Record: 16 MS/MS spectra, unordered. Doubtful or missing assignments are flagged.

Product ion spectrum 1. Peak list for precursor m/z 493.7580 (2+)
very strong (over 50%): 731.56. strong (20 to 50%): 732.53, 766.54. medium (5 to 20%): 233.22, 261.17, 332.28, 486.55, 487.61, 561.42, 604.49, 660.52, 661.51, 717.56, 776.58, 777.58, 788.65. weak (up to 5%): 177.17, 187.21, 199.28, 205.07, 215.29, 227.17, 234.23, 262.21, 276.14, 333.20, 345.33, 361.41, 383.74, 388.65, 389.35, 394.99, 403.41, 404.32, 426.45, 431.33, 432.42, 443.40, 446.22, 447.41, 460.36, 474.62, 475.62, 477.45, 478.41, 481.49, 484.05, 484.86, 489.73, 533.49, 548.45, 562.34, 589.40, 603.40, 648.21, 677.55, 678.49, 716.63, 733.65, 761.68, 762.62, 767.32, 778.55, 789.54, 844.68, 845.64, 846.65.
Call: no confident match

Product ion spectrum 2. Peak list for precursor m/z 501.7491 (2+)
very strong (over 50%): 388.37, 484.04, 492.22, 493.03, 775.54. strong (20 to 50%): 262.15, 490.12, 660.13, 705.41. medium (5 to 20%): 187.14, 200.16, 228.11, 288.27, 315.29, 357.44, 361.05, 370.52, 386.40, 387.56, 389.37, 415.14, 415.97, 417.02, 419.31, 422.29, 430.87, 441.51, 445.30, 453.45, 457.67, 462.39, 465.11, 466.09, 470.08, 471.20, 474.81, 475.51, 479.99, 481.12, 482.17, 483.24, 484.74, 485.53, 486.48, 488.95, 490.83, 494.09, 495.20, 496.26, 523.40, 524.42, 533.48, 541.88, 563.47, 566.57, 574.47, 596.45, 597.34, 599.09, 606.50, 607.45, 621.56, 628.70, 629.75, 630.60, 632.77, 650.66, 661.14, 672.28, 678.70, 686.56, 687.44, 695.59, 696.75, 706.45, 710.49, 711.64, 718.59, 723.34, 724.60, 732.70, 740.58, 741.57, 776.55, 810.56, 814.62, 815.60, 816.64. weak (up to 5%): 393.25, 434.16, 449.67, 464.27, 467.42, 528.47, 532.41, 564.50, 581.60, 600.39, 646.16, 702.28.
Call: EYFTTVSR
Reliability: likely, 80%
Runners-up: nothing close
Peaks accounted for:
262.15: y2
422.29: b3-H2O
445.30: y4-NH3
462.39: y4
493.03: p-H2O²⁺
523.40: b4-H2O
563.47: y5
564.50: y5 isotope
710.49: y6
711.64: y6 isotope
723.34: b6-H2O
810.56: b7-H2O

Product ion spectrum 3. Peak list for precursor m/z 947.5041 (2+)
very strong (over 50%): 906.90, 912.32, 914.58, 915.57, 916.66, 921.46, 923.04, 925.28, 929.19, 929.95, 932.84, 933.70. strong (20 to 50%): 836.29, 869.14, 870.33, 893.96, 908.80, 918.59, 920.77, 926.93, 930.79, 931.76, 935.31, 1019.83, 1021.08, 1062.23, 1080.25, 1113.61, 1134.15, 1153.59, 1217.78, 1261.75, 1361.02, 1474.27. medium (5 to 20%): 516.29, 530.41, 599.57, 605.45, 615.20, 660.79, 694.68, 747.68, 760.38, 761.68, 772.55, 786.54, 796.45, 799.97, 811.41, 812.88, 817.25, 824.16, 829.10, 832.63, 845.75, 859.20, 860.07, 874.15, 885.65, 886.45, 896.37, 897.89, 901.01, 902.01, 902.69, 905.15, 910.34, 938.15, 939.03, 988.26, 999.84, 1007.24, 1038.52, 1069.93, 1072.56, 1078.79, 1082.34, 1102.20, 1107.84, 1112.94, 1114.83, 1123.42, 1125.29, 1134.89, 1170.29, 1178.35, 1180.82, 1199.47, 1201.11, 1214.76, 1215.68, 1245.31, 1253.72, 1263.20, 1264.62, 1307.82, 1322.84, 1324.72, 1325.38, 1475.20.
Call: SM[+15.9949]SVIVQNSSGQSTLLVK
Reliability: toss-up, 45%
Runners-up: nothing close
Peaks accounted for:
660.79: y6
761.68: b7
845.75: y8
932.84: y9
933.70: y9 isotope
1019.83: y10
1217.78: b12-NH3
1261.75: y12
1361.02: y13
1474.27: y14
1475.20: y14 isotope

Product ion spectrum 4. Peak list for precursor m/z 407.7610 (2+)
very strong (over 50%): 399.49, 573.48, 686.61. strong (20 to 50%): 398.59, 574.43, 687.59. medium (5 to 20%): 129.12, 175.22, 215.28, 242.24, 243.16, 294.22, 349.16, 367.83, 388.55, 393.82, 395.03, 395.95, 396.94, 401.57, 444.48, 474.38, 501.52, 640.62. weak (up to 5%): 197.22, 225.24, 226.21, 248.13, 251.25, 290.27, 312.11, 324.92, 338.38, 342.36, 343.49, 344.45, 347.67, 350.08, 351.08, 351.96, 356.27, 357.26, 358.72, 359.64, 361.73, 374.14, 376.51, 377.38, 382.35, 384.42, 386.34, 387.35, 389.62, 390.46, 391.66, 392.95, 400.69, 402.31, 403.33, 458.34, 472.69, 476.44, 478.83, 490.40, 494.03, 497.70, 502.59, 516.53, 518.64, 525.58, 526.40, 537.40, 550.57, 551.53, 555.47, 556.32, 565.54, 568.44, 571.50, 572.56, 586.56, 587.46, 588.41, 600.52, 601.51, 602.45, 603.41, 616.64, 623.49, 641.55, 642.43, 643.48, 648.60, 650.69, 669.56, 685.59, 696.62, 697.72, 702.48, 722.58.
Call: KLGIIDR
Reliability: very likely, 85%
Runners-up: nothing close
Modified residues: none
Theoretical neutral mass: 813.5072 Da
Precursor error: +0.3 ppm
Intensity explained: 44%
Bonds covered: 5 of 6
Peaks accounted for:
175.22: y1
225.24: b2-NH3
242.24: b2
386.34: y3-NH3
398.59: p-H2O²⁺
516.53: y4
525.58: b5
573.48: y5
574.43: y5 isotope
623.49: b6-NH3
640.62: b6
641.55: b6 isotope
686.61: y6
687.59: y6 isotope

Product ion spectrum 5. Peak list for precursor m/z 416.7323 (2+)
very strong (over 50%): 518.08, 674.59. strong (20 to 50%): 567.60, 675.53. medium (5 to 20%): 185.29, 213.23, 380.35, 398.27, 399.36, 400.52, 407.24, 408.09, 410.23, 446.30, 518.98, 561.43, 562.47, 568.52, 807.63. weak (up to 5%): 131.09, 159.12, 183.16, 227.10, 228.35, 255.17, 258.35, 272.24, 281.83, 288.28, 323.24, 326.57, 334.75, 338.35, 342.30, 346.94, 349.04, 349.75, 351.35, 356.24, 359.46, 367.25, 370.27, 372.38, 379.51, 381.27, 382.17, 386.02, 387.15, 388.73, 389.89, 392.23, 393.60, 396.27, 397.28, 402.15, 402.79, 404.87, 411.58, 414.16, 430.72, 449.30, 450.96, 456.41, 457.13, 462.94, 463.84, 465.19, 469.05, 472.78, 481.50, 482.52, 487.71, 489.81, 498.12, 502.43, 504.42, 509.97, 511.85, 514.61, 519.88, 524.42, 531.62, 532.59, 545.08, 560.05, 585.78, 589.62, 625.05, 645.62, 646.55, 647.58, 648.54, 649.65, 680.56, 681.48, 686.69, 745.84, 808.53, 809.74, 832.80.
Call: SALDLWK
Reliability: toss-up, 50%
Runners-up: nothing close
Peaks accounted for:
131.09: a2
272.24: b3
408.09: p-H2O²⁺
446.30: y3
561.43: y4
674.59: y5
675.53: y5 isotope

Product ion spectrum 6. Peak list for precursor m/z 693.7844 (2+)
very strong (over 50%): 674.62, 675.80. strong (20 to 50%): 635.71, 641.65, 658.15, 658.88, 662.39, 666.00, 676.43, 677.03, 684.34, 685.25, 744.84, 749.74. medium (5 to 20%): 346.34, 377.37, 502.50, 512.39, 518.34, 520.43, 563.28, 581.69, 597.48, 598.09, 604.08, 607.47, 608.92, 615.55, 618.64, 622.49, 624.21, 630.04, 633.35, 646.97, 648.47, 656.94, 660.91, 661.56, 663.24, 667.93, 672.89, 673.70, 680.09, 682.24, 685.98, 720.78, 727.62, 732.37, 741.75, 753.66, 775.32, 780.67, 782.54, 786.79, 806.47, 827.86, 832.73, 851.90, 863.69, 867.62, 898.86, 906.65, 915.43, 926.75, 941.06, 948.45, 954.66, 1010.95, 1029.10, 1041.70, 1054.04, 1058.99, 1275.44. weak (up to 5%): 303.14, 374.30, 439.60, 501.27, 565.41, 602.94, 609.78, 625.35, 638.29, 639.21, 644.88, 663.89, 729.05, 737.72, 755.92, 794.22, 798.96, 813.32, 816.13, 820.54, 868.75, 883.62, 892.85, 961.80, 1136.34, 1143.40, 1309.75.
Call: no reliable match

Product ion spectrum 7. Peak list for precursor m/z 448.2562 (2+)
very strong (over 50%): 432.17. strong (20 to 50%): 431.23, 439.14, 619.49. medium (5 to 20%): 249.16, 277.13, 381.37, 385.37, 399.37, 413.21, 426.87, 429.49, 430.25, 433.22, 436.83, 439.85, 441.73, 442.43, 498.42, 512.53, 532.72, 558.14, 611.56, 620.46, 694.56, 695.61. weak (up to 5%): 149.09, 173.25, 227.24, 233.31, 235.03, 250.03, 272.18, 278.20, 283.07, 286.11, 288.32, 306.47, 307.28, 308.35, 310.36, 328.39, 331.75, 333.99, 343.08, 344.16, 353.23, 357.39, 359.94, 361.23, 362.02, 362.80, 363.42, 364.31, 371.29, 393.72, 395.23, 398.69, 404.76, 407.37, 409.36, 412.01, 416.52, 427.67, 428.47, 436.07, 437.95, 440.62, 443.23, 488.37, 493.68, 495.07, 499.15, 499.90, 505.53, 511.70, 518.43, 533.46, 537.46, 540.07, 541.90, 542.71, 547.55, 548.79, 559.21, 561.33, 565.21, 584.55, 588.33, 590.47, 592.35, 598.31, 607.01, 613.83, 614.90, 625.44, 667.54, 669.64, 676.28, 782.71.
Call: IYSFLPR
Reliability: toss-up, 50%
Runners-up: nothing close
Peaks accounted for:
249.16: a2
272.18: y2
277.13: b2
385.37: y3
439.14: p-H2O²⁺
619.49: y5
620.46: y5 isotope

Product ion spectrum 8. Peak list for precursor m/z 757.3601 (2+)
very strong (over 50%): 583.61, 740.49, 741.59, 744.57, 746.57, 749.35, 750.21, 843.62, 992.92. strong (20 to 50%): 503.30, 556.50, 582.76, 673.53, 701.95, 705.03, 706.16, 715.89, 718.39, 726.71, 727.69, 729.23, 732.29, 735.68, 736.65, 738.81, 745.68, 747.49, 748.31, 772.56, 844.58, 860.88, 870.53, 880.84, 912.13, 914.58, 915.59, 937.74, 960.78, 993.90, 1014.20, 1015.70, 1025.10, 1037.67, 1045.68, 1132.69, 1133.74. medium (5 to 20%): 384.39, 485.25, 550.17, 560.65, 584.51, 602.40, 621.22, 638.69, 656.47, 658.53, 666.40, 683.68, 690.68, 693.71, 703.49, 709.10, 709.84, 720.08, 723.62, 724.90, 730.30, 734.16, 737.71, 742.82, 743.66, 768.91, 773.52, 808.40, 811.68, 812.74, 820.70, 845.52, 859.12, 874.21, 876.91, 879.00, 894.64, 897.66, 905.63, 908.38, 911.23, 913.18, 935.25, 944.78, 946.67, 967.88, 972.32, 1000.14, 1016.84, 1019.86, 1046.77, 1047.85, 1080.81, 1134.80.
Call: no reliable match

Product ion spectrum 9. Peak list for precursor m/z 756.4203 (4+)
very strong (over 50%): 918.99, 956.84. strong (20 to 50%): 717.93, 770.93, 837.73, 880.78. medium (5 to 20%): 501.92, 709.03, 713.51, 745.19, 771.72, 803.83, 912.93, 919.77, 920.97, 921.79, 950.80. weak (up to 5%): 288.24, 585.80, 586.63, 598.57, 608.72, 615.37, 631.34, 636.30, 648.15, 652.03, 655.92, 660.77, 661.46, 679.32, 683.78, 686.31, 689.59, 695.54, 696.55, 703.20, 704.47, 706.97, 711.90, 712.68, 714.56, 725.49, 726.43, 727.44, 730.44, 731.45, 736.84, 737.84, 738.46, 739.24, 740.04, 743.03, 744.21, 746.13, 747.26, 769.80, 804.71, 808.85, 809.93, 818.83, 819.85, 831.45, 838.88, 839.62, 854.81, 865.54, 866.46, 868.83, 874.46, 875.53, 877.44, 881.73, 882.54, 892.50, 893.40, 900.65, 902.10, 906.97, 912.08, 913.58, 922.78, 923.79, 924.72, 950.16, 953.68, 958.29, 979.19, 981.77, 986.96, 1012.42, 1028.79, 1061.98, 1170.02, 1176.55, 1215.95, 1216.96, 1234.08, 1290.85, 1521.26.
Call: GVLDETVGEGTHVLIPLLQKPYIFDIR
Reliability: likely, 65%
Runners-up: nothing close
Peaks accounted for:
648.15: b13²⁺
696.55: b7-H2O
770.93: y20³⁺
803.83: y21³⁺
900.65: b9
918.99: y24³⁺
923.79: y7
924.72: y7 isotope

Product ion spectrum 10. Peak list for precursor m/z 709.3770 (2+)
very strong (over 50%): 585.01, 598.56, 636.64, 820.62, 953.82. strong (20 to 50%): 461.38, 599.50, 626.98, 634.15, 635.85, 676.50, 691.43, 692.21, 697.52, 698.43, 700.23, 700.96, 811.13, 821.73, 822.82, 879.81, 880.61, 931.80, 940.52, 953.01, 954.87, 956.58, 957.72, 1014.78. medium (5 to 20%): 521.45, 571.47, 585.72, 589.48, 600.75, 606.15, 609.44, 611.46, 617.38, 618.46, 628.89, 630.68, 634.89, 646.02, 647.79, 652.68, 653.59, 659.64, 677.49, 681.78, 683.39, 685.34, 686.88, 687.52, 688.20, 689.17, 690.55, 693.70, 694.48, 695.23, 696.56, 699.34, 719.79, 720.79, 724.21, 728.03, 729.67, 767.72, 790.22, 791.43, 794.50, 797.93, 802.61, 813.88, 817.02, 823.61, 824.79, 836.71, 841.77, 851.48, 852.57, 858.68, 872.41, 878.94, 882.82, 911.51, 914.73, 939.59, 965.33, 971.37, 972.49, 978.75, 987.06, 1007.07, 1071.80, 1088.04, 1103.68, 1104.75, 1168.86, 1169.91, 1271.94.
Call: not identified

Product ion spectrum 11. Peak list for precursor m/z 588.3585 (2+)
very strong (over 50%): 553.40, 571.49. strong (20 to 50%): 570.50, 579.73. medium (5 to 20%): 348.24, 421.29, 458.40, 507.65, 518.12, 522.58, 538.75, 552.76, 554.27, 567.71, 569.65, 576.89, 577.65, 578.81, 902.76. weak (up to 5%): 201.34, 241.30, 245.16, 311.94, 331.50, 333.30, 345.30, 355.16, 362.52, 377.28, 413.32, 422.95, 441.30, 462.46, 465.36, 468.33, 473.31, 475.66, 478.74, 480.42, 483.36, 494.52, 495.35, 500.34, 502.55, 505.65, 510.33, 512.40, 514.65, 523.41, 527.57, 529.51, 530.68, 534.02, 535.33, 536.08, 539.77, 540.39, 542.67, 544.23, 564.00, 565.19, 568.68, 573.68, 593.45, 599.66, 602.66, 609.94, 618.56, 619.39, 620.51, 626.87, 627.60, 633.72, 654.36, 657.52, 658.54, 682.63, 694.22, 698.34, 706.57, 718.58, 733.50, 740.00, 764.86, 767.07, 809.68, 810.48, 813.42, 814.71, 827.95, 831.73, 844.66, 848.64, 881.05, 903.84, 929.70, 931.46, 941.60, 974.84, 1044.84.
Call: VGFTLTVLAAAI
Reliability: toss-up, 40%
Runners-up: nothing close
Peaks accounted for:
345.30: y4
377.28: a4
458.40: y5
579.73: p-H2O²⁺
619.39: b6
718.58: b7
831.73: b8
902.76: b9
903.84: b9 isotope

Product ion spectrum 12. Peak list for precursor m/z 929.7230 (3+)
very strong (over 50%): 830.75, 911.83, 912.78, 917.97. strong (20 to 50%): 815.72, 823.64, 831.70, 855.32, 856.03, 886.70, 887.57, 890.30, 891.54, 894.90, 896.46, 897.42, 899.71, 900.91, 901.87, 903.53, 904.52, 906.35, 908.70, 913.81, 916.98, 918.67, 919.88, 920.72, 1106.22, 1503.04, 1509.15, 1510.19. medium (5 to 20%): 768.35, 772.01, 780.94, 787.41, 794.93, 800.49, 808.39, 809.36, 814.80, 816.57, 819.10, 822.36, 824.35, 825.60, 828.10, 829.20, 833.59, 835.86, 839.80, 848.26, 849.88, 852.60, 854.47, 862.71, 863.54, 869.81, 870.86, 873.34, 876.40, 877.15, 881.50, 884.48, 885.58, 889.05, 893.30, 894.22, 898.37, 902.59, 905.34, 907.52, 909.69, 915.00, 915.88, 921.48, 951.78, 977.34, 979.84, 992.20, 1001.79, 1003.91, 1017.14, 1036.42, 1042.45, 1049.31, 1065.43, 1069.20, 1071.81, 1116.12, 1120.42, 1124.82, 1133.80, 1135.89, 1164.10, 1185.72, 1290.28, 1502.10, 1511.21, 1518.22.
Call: no peptide assigned

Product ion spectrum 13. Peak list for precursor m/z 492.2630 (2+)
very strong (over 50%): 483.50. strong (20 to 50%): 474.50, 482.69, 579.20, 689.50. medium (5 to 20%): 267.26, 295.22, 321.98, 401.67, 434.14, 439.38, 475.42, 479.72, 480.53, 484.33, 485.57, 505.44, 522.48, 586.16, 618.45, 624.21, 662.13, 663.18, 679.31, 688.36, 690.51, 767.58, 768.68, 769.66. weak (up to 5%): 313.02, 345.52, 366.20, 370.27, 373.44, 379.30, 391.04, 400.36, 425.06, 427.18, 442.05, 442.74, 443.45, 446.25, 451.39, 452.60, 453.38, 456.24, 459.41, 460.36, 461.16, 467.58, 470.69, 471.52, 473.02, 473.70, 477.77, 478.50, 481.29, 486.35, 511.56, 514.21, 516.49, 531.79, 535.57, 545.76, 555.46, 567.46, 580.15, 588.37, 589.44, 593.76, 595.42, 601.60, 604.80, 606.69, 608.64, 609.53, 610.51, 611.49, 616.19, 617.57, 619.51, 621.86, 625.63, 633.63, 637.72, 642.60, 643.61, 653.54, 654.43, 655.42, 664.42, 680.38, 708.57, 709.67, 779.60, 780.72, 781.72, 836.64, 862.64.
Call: FFALAESAK
Reliability: toss-up, 40%
Runners-up: nothing close
Peaks accounted for:
267.26: a2
295.22: b2
366.20: b3
434.14: y4
483.50: p-H2O²⁺
505.44: y5
618.45: y6
689.50: y7
690.51: y7 isotope
836.64: y8

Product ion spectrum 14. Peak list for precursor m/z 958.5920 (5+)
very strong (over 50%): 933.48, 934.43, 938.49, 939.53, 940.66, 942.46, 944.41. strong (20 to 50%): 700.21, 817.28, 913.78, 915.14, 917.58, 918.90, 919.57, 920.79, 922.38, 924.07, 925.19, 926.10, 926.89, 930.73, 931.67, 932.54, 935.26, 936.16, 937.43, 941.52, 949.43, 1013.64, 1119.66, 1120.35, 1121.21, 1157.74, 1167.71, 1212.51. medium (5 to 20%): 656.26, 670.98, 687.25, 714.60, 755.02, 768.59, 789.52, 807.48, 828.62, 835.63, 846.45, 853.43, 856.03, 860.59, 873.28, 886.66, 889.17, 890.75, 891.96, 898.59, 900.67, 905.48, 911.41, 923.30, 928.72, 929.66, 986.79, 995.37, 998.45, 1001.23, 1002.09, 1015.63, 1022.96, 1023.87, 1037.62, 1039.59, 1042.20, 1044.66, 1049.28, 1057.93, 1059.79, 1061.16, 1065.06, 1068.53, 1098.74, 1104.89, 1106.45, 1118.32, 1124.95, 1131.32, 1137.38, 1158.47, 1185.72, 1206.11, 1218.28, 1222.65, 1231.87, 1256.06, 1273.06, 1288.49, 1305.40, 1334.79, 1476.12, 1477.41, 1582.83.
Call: no peptide assigned

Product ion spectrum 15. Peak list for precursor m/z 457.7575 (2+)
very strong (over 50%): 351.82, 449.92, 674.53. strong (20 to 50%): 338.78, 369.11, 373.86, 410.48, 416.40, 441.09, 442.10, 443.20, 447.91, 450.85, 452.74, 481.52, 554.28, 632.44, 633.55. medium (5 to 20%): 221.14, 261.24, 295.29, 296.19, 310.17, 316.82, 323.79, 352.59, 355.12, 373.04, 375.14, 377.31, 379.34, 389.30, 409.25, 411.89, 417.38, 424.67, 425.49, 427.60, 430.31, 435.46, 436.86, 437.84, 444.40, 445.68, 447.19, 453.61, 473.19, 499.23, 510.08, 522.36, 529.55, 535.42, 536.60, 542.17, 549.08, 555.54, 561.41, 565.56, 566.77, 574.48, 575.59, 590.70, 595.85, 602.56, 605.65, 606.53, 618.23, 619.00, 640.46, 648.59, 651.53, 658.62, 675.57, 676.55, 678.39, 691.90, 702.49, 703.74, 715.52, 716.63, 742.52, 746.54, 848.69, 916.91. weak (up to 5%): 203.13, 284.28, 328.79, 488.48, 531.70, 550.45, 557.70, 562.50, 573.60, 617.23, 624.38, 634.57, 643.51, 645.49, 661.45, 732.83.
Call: unassigned

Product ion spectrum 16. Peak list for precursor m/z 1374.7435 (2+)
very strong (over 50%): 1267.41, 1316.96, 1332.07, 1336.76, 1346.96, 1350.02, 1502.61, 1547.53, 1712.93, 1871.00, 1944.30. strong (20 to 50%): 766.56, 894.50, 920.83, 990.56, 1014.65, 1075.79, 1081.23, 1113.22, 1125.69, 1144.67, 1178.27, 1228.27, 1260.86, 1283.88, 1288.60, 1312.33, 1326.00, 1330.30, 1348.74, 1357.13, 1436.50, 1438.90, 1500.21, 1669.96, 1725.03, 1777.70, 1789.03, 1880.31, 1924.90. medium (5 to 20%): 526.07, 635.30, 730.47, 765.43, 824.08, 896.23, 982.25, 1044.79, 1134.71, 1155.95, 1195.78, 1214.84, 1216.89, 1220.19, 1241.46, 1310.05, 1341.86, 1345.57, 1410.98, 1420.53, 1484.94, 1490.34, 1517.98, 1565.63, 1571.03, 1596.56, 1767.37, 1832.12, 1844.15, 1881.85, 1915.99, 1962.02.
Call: unassigned

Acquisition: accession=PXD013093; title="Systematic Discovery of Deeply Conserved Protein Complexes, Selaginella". This one is from Selaginella moellendorffii. Protease for the digest: trypsin. Data were collected on Orbitrap Fusion Lumos. Fragment tolerance: 0.5 m/z.